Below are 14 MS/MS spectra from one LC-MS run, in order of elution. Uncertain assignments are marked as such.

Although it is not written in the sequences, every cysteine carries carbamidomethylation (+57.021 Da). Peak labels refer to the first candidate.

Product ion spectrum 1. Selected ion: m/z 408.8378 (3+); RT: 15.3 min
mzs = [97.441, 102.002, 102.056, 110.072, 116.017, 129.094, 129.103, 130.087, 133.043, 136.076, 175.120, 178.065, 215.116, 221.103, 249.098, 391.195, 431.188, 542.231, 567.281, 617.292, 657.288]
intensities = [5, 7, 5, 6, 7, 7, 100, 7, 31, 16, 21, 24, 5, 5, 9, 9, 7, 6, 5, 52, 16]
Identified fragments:
  175.120 y1 +R
  110.072 Imm-H
  133.043 Imm-C(cam)
Peptide candidates:
#1 KHPCDHCDR, probability 0.60

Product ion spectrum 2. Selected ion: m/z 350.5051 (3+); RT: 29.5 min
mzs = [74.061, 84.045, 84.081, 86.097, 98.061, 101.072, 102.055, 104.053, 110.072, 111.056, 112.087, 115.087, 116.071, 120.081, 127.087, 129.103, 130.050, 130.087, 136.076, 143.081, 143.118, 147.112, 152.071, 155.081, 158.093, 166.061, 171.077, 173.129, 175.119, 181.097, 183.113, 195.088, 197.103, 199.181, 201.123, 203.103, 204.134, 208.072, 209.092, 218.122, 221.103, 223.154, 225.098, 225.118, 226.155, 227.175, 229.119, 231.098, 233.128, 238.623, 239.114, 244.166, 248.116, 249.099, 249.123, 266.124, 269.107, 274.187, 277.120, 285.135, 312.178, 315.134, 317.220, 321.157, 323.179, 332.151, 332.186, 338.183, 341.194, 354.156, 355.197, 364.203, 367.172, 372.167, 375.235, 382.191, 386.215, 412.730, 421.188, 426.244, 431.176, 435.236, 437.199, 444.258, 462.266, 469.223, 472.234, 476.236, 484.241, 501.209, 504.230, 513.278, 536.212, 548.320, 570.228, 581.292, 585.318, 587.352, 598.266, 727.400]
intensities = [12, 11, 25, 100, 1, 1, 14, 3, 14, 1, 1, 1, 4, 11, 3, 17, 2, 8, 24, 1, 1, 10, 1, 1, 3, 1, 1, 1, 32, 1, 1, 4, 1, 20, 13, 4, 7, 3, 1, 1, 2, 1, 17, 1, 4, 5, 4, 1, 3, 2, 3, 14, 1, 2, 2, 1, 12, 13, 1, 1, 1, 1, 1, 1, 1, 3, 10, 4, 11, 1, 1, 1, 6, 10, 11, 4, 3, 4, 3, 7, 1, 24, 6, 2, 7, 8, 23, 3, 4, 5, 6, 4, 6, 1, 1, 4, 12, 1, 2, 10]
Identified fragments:
  175.119 y1 +R
  274.187 y2 +V
  375.235 y3 +T
  462.266 y4 +S
  225.098 b2 +SH
  372.167 b3 +F
  501.209 b4 +E
  158.093 y1-NH3
  444.258 y4-H2O
  354.156 b3-H2O
  570.228 b5-H2O
  197.103 a2
  74.061 Imm-T
  84.045 Imm-E-H2O
  102.055 Imm-E
  110.072 Imm-H
  112.087 Imm-R-NH3
  120.081 Imm-F
Peptide candidates:
#1 SHFESSTVR, probability 0.99
Formula: C44H68N14O16
Monoisotopic mass: 1048.4938 Da
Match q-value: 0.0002
Order not fixed by the main ion series: S1-H2

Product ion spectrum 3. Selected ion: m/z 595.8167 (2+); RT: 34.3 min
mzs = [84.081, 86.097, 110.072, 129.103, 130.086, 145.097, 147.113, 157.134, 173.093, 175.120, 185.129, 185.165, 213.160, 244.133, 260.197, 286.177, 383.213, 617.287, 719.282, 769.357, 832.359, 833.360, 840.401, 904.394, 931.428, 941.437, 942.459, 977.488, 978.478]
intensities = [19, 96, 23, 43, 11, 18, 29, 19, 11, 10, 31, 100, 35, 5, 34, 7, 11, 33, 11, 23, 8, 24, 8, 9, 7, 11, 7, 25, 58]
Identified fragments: none made
Peptide candidates: unknown

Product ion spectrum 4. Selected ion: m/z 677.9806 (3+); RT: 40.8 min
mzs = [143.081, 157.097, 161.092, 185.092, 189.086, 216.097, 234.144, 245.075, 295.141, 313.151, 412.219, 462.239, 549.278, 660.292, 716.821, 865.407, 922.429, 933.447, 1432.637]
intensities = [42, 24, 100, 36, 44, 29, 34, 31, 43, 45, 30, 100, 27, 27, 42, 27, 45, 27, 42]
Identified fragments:
  234.144 y2 +SK
  462.239 y4 +PM
  1432.637 y13
  716.821 y13 2+
  922.429 y17 2+
  189.086 b2 +ST
  161.092 a2
  157.097 int PS-CO
  185.092 int PS
  216.097 int SQ
  295.141 int PSQ-H2O
  313.151 int PSQ
  412.219 int PSQV
Peptide candidates:
#1 STPSQVTSEEKDGHSPMSK, probability 0.90
Formula: C82H134N24O34S
Monoisotopic mass: 2030.9215 Da
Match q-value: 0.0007
Order not fixed by the main ion series: S1-T2, P3-V6, T7-S15, P16-M17, S18-K19

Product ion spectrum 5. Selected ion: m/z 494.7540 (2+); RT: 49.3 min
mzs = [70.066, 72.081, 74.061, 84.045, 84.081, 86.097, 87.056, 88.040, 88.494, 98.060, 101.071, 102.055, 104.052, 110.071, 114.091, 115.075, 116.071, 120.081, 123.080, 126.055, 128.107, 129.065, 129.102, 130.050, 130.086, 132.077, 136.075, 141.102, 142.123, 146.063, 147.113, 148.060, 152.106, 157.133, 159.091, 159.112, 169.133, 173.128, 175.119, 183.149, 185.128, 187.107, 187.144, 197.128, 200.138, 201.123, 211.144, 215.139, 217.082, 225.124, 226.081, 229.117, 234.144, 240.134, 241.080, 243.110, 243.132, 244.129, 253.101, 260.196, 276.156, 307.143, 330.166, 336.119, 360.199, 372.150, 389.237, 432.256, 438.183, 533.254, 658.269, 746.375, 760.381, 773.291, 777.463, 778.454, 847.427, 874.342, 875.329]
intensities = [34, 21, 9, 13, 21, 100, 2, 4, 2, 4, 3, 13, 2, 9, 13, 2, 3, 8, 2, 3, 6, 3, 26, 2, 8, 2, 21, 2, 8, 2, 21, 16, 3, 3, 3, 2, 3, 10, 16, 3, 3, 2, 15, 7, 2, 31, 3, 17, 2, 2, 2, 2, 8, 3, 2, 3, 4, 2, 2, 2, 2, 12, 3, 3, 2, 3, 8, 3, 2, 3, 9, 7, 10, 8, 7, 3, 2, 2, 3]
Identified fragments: none made
Peptide candidates: none found

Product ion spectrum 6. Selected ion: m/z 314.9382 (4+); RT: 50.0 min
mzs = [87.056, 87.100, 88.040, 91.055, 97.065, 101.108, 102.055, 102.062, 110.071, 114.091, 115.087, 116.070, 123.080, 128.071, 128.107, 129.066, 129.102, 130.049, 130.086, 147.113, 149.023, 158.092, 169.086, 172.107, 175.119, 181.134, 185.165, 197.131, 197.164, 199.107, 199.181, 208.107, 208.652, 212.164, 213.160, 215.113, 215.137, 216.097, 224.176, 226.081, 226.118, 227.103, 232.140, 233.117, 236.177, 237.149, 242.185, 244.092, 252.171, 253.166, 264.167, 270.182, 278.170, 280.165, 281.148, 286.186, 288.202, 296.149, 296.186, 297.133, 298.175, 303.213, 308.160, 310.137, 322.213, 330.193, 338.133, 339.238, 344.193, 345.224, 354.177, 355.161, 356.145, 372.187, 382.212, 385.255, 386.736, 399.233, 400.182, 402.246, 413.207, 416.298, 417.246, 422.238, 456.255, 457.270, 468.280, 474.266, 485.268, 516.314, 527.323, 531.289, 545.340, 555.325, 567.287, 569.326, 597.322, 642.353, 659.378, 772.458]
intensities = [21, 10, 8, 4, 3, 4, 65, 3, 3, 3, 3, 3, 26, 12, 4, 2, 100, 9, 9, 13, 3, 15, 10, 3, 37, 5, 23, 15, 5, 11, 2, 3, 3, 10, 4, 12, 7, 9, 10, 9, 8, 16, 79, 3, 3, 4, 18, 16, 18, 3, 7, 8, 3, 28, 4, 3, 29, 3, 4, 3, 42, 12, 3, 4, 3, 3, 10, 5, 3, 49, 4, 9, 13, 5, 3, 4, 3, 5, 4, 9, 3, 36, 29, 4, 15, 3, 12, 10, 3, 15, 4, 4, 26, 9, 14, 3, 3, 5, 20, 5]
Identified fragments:
  147.113 y1 +K
  303.213 y2 +R
  416.298 y3 +L
  208.652 y3 2+
  545.340 y4 +E
  659.378 y5 +N
  330.193 y5 2+
  772.458 y6 +L
  386.736 y6 2+
  242.185 b2 +LK
  485.268 b4 +NE
  129.102 y1-H2O
  130.086 y1-NH3
  286.186 y2-NH3
  527.323 y4-H2O
  264.167 y4-H2O 2+
  642.353 y5-NH3
  224.176 b2-H2O
  87.056 Imm-N
  101.108 Imm-K
  102.055 Imm-E
Peptide candidates:
#1 LKNELNELRK, probability 0.99
Formula: C54H97N17O17
Monoisotopic mass: 1255.7248 Da
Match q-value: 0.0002
Order not fixed by the main ion series: L1-K2, N3-E4

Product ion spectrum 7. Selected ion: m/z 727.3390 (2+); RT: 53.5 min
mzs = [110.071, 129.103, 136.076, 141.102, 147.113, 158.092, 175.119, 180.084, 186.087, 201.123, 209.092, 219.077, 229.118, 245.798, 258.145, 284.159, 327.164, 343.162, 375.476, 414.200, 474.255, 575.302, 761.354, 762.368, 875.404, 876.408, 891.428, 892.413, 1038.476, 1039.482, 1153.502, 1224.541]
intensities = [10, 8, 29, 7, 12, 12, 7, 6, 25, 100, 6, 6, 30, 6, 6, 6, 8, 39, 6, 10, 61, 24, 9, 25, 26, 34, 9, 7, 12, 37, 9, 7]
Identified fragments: none made
Peptide candidates: unknown
A peptide near this m/z would explain some peaks: DINAYNGETPTEK (2+, m/z 726.34): y1 147.113, b2 229.118, b3 343.162, b4 414.200, y4 474.255, y5 575.302, y9 1038.476

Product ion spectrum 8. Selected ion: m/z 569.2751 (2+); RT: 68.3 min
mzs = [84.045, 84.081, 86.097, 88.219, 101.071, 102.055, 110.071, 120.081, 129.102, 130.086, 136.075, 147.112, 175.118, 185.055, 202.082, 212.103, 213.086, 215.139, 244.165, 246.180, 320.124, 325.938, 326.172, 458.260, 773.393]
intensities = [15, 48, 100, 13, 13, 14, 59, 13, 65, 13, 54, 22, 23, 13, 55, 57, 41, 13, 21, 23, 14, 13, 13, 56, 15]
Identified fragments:
  147.112 y1 +K
  246.180 y2 +V
  458.260 y4 +PD
  773.393 y7 +SDI
  202.082 b2 +SN
  129.102 y1-H2O
  130.086 y1-NH3
  185.055 b2-NH3
  213.086 int PD
  326.172 int DIP
  84.081 Imm-K-NH3
  86.097 Imm-L/I
  136.075 Imm-Y
Peptide candidates:
#1 SNYSDIPDVK, probability 0.99
Formula: C49H76N12O19
Monoisotopic mass: 1136.5350 Da
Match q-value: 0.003
Order not fixed by the main ion series: S1-N2, S4-I6, P7-D8

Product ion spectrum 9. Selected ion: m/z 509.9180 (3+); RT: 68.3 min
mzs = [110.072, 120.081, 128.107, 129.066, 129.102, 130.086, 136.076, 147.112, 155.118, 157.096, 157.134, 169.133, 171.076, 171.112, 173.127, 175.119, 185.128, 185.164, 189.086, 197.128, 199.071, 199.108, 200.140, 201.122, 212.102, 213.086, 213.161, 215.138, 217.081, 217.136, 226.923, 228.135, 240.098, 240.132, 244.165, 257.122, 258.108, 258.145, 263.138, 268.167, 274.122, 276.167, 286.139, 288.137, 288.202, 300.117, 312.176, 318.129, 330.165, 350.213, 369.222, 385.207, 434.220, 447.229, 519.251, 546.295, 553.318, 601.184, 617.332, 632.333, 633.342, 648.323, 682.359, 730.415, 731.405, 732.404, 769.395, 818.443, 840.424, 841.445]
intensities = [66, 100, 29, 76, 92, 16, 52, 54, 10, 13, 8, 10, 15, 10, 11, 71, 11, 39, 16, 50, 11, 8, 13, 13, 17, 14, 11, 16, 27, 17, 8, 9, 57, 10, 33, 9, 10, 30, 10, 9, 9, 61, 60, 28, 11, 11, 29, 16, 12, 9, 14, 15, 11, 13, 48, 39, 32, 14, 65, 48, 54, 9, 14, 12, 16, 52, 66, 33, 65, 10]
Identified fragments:
  175.119 y1 +R
  312.176 y2 +H
  553.318 y4 +LQ
  682.359 y5 +E
  769.395 y6 +S
  385.207 y6 2+
  840.424 y7 +A
  258.108 b2 +EQ
  240.098 b2-H2O
  300.117 int TSE-H2O
  318.129 int TSE
  330.165 int SEL
  110.072 Imm-H
Peptide candidates:
#1 EQTSELASELQHR, probability 0.95
Formula: C62H102N20O25
Monoisotopic mass: 1526.7325 Da
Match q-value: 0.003
Order not fixed by the main ion series: E1-Q2, T3-L6, L10-Q11

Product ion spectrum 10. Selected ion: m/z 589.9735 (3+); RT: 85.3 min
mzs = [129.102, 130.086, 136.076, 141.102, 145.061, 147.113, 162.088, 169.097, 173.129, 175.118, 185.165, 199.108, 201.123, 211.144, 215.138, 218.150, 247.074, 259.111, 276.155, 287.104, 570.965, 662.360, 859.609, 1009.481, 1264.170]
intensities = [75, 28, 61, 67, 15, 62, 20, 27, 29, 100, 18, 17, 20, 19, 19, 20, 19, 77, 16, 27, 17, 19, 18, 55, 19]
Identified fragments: none made
Peptide candidates: unassigned

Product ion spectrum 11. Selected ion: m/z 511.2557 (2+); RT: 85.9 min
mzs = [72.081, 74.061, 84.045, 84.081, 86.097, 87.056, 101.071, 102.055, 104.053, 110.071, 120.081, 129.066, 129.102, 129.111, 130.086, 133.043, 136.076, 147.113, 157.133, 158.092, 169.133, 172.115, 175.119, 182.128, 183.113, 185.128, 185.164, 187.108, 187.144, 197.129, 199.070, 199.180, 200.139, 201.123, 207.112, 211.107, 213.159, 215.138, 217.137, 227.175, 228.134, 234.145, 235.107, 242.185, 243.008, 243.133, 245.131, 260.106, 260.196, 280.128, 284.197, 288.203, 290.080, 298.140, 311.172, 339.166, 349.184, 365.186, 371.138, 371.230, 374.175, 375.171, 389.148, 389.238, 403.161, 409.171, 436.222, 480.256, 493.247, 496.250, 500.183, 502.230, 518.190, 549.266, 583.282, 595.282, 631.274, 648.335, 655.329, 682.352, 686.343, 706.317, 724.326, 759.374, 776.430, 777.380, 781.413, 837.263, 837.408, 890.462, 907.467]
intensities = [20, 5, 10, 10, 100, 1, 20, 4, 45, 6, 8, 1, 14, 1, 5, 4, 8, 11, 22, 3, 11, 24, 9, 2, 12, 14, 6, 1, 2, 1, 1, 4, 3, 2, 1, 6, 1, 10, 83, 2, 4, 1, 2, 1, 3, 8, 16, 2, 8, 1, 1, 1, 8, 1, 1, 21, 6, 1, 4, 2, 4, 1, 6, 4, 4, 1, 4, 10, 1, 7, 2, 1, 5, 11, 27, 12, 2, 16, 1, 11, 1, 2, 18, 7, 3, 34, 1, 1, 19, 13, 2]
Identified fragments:
  147.113 y1 +K
  260.196 y2 +L
  389.238 y3 +E
  549.266 y4 +C
  648.335 y5 +V
  777.380 y6 +E
  890.462 y7 +L
  245.131 b2 +ML
  374.175 b3 +E
  129.102 y1-H2O
  130.086 y1-NH3
  242.185 y2-H2O
  371.230 y3-H2O
  759.374 y6-H2O
  217.137 a2
  215.138 int LE-CO
  243.133 int LE
  260.106 int VC
  290.080 int CE
  371.138 int EVC-H2O
  389.148 int EVC
  403.161 int CEL
  502.230 int LEVC
  518.190 int EVCE
  72.081 Imm-V
  84.045 Imm-E-H2O
  84.081 Imm-K-NH3
  86.097 Imm-L/I
  102.055 Imm-E
  104.053 Imm-M
  133.043 Imm-C(cam)
Peptide candidates:
#1 MLEVCELK, probability 0.99
Formula: C43H76N10O14S2
Monoisotopic mass: 1020.4984 Da
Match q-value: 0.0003
Order not fixed by the main ion series: none

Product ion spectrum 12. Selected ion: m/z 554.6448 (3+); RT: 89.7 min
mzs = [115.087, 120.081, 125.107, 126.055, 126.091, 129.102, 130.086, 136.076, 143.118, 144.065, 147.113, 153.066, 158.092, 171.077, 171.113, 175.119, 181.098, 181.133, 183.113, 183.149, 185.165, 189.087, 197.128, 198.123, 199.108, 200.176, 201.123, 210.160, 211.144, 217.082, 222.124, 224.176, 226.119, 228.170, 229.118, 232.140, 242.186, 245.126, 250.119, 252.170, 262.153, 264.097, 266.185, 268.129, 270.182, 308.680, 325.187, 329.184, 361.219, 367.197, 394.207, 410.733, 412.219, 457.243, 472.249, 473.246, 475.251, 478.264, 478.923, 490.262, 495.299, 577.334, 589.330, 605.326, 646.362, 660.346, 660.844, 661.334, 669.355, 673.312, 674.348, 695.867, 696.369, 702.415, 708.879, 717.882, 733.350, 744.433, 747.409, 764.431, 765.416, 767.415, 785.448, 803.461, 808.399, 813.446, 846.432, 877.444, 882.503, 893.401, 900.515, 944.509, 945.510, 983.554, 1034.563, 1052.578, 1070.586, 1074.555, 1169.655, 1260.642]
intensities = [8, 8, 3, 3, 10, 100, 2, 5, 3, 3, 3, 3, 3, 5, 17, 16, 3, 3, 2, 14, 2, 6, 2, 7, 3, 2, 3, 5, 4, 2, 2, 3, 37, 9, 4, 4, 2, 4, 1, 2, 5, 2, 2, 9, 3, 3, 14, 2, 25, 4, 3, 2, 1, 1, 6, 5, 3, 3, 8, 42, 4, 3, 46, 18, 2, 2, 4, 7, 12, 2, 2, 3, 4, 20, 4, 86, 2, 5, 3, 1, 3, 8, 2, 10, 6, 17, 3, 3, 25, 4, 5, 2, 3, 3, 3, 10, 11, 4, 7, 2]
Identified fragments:
  147.113 y1 +K
  457.243 y3 +YF
  329.184 y5 2+ +VT
  785.448 y6 +K
  882.503 y7 +P
  983.554 y8 +T
  1070.586 y9 +S
  171.113 b2 +GI
  129.102 y1-H2O
  130.086 y1-NH3
  1052.578 y9-H2O
  143.118 a2
  120.081 Imm-F
  136.076 Imm-Y
Peptide candidates:
#1 GIPNPISTPKVTYFK, probability 0.90
Formula: C79H124N18O21
Monoisotopic mass: 1660.9188 Da
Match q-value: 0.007
Order not fixed by the main ion series: G1-I2, P3-I6, V11-T12, Y13-F14

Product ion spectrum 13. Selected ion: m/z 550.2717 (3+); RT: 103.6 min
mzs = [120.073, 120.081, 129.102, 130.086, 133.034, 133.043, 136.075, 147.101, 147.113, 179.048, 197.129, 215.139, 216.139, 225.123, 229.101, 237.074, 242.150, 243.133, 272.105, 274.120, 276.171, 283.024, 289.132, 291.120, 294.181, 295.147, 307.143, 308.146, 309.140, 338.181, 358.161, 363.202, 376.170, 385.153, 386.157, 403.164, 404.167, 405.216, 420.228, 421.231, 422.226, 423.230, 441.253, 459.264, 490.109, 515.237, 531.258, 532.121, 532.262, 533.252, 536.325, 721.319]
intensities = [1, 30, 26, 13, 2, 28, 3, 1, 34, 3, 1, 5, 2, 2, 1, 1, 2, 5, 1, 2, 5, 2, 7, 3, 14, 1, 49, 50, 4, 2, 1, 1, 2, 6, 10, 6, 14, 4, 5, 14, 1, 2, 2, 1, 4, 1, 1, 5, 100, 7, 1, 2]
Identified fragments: none made
Peptide candidates: not identified

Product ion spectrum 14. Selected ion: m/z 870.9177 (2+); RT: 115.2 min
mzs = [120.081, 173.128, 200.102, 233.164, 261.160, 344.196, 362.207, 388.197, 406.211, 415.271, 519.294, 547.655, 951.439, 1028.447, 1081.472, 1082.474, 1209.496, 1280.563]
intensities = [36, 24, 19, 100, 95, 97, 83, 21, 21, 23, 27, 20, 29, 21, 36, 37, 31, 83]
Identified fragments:
  406.211 y3 +QMK
  519.294 y4 +I
  1081.472 y9
  1280.563 y11 +AQ
  261.160 b2 +IF
  362.207 b3 +T
  344.196 b3-H2O
  233.164 a2
  200.102 int AQ
  120.081 Imm-F
  1082.474 y9 13C
Peptide candidates:
#1 IFTVAQMDDNSIQMK, probability 0.90
Formula: C74H121N19O25S2
Monoisotopic mass: 1739.8222 Da
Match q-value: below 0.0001
Order not fixed by the main ion series: I1-F2, A5-Q6, M7-S11, Q13-K15

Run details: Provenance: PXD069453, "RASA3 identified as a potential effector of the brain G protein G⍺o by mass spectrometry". Organism(s): Mus musculus. Experimental condition: material: whole brain lysate immunoprecipitate; treatment: control IgG IP; extract: gel plug in-gel tryptic digest. Digestion: trypsin. Instrument = Q Exactive Plus.